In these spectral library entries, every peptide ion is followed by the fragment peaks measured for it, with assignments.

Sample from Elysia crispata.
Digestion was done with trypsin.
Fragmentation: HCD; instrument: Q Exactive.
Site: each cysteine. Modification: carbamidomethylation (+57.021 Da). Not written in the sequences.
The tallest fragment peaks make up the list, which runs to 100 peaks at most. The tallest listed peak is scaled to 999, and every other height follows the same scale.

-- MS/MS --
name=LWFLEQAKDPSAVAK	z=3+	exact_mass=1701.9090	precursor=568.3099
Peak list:
[120.081, 999] [immonium F]
[129.066, 52]
[129.102, 516] [y1-H2O]
[130.065, 102]
[130.086, 159] [y1-NH3]
[132.081, 69]
[133.043, 164]
[136.076, 131]
[141.092, 57]
[141.102, 493]
[143.118, 78]
[147.113, 239] [y1]
[157.133, 80]
[159.092, 198] [immonium W]
[159.113, 95] [y3^2]
[166.061, 86]
[170.060, 57]
[171.113, 68]
[173.128, 80]
[174.058, 55]
[175.119, 185]
[177.102, 112]
[183.149, 80]
[185.129, 74]
[187.087, 168]
[187.144, 173]
[197.129, 77]
[199.108, 77]
[200.139, 113] [y2-H2O]
[201.124, 86] [y2-NH3]
[205.097, 54]
[209.140, 69]
[210.149, 56]
[215.140, 110]
[217.098, 87]
[218.150, 211] [y2]
[220.108, 143]
[226.119, 60]
[227.103, 107]
[233.165, 190]
[234.146, 54]
[237.135, 282]
[244.093, 85]
[244.130, 57]
[245.093, 92]
[261.160, 110]
[262.119, 68]
[268.167, 66]
[272.176, 319] [a2]
[289.134, 45]
[294.075, 49]
[300.172, 153] [b2]
[303.177, 45]
[311.173, 49]
[317.219, 47] [y3]
[321.178, 62]
[327.200, 51]
[337.213, 80]
[359.140, 74]
[400.199, 73]
[416.263, 107]
[440.313, 62]
[442.221, 46]
[446.280, 61]
[459.230, 52]
[525.269, 131]
[535.352, 73]
[545.306, 90]
[552.379, 113]
[553.363, 67]
[570.387, 72]
[572.348, 269] [y6]
[634.323, 46]
[635.312, 45]
[638.351, 78]
[658.398, 58]
[687.367, 119] [y7]
[688.381, 61]
[694.387, 49]
[702.387, 83] [y13^2]
[702.874, 50]
[705.440, 51]
[738.332, 52]
[765.430, 50]
[766.450, 74]
[776.483, 49]
[815.463, 106] [y8]
[832.423, 89]
[852.464, 123]
[853.456, 76]
[858.509, 66]
[862.425, 48]
[881.473, 99]
[886.500, 100] [y9]
[887.515, 59]
[933.466, 50]
[994.563, 81]
[1034.552, 59]
[1143.607, 74] [y11]
[1346.038, 62]
Est. probability: 0.98

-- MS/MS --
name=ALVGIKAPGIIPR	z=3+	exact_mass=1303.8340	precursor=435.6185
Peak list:
[95.044, 27]
[98.985, 753]
[101.071, 39]
[102.055, 40]
[103.054, 26]
[110.072, 208]
[115.086, 28]
[120.081, 601]
[127.086, 35]
[129.102, 999]
[130.065, 108]
[130.086, 55]
[132.080, 155]
[136.076, 35]
[143.118, 65]
[147.113, 71]
[155.082, 33]
[155.118, 33]
[157.133, 686] [a2]
[158.092, 44] [y1-NH3]
[159.092, 173]
[170.061, 64]
[171.113, 49]
[175.119, 296] [y1]
[182.129, 31]
[183.149, 49]
[185.128, 309] [b2]
[185.164, 179]
[187.086, 135]
[200.139, 31]
[201.123, 47]
[205.097, 36]
[207.113, 71]
[208.953, 94]
[210.950, 173]
[212.947, 77]
[213.160, 89]
[216.113, 254]
[228.133, 37]
[240.134, 53]
[242.150, 46]
[242.187, 54]
[244.108, 464]
[244.778, 28]
[255.145, 66] [y2-NH3]
[267.110, 29]
[268.166, 49] [PGI internal]
[270.181, 31] [LVG internal]
[272.172, 174] [y2]
[275.910, 26]
[303.177, 41]
[313.221, 37] [a4]
[322.916, 46]
[326.709, 48] [y6^2]
[336.230, 27]
[337.213, 46]
[341.217, 49] [b4]
[352.233, 46]
[354.142, 31]
[370.245, 139] [GIKA internal]
[382.253, 28]
[385.254, 80] [y3]
[416.261, 152]
[417.258, 99]
[451.300, 47]
[469.313, 85]
[498.339, 37] [y4]
[515.330, 365]
[555.359, 113] [y5]
[560.866, 31] [y11^2]
[600.299, 35]
[600.800, 37]
[628.414, 362]
[631.373, 47]
[652.413, 767] [y6]
[723.447, 354] [y7]
[725.445, 37]
[753.138, 30]
[851.539, 112] [y8]
[853.531, 35]
[915.059, 31]
Est. probability: 0.99

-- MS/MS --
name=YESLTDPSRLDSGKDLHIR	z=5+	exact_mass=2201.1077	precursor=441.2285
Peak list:
[155.117, 63]
[157.133, 333]
[158.093, 105] [y1-NH3]
[159.092, 241]
[159.112, 378]
[166.061, 999]
[169.133, 81]
[170.060, 108]
[171.076, 139]
[171.112, 115]
[172.072, 58]
[173.128, 677]
[175.119, 859] [y1]
[178.196, 71]
[181.097, 74]
[183.149, 208]
[185.128, 122]
[185.165, 207]
[187.087, 84]
[187.107, 117]
[189.087, 203]
[192.102, 73]
[196.144, 171]
[197.128, 180]
[199.180, 84]
[200.138, 111]
[201.123, 418]
[202.085, 180]
[203.278, 61]
[209.092, 83]
[213.085, 77]
[215.139, 112]
[217.082, 105]
[217.957, 66]
[220.110, 72]
[223.107, 80]
[223.156, 77]
[224.139, 97]
[226.118, 73]
[227.175, 86]
[228.135, 73]
[232.139, 119]
[233.130, 79]
[233.164, 417]
[235.143, 94]
[237.122, 83]
[237.137, 84]
[240.135, 69]
[247.109, 73]
[251.151, 298]
[261.135, 100]
[261.161, 188] [y6^3]
[265.119, 464] [a2]
[266.118, 79]
[279.146, 250]
[288.203, 314] [y2]
[293.113, 263] [b2]
[304.164, 77]
[322.187, 86]
[335.149, 157]
[359.240, 198]
[362.134, 119] [b3-H2O]
[377.179, 147]
[380.147, 181] [b3]
[385.642, 75]
[388.175, 90]
[391.239, 106] [y6^2]
[400.198, 89]
[402.248, 147]
[425.264, 320] [y3]
[430.759, 272]
[431.260, 303]
[433.207, 149]
[446.273, 92]
[463.265, 101] [y8^2]
[472.325, 272]
[485.282, 173]
[524.246, 178]
[531.269, 414]
[538.345, 408] [y4]
[562.287, 92]
[569.307, 286] [PSRLD internal]
[579.325, 175]
[592.332, 100]
[600.381, 838]
[618.315, 137]
[637.340, 280] [y17^3]
[653.372, 424] [y5]
[684.346, 96]
[691.411, 164]
[692.420, 169]
[694.357, 299]
[713.371, 263]
[713.470, 281]
[714.359, 110]
[730.393, 107]
[747.413, 242] [y13^2]
[768.372, 137]
[1693.434, 99]
Est. probability: 0.99

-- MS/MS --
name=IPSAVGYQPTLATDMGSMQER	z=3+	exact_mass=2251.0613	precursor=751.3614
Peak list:
[157.098, 138]
[158.093, 89] [y1-NH3]
[158.794, 77]
[159.092, 152]
[171.113, 93]
[173.128, 927]
[175.119, 374] [y1]
[181.097, 436]
[183.112, 96]
[187.425, 80]
[199.108, 108]
[201.124, 333]
[204.135, 97]
[204.795, 75]
[208.908, 80]
[215.697, 82]
[220.527, 81]
[223.109, 119]
[244.679, 94]
[276.064, 199]
[279.316, 170]
[292.131, 107]
[298.139, 96]
[304.162, 164] [y2]
[309.155, 99] [QPT-H2O internal]
[316.358, 90]
[323.135, 96]
[327.167, 155] [QPT internal]
[331.959, 101]
[344.194, 160]
[355.904, 90]
[363.086, 99]
[439.130, 344]
[468.281, 175] [b5]
[482.287, 112]
[569.557, 113]
[575.280, 147] [PSAVGY internal]
[579.337, 999]
[599.302, 141] [PTLATD internal]
[607.269, 126]
[650.297, 215] [y5]
[659.466, 155]
[700.995, 128]
[703.333, 177]
[707.312, 630] [y6]
[754.344, 202]
[816.429, 502] [b8]
[817.415, 176]
[838.359, 559] [y7]
[953.383, 407] [y8]
[996.514, 248] [b10-H2O]
[1014.532, 157] [b10]
[1054.434, 358] [y9]
[1125.469, 266] [y10]
[1251.585, 209]
[1252.632, 241]
Est. probability: 0.98